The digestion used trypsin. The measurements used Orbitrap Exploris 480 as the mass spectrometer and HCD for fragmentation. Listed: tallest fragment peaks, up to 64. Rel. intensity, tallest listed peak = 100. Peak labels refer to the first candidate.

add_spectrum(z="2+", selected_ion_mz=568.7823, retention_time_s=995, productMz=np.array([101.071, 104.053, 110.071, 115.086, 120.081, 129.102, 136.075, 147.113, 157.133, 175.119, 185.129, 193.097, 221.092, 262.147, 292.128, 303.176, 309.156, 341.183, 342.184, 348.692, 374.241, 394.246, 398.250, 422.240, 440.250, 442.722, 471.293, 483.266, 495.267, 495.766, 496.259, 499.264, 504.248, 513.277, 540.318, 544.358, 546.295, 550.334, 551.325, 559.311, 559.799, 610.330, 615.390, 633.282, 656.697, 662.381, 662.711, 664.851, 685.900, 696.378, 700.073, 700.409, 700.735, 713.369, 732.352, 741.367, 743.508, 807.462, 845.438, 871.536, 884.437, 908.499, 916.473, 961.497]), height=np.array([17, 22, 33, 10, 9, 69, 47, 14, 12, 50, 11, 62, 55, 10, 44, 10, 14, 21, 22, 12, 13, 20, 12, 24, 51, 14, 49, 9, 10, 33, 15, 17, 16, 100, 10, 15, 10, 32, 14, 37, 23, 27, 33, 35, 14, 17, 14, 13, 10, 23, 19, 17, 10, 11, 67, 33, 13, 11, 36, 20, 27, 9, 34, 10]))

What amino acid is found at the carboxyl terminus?
Residue: lysine (K).

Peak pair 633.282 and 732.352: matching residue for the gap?
The two peaks differ by 99.070; this matches valine (V), residue mass 99.068.

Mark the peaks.
147.113,y1
633.282,y5
732.352,y6
845.438,y7
916.473,y8
221.092,b2
292.128,b3
129.102,y1-H2O
193.097,a2
101.071,Q immonium
136.075,Y immonium

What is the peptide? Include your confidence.
GYALVENQDK
Confidence: 99%

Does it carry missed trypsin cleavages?
No.

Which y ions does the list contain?
y1, y5, y6, y7 and y8.

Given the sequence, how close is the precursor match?
A theoretical m/z of 568.7828 puts the error at -0.8 ppm.

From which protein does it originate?
Exodeoxyribonuclease 7 large subunit (xseA, B2UMI1), residues 413 to 422.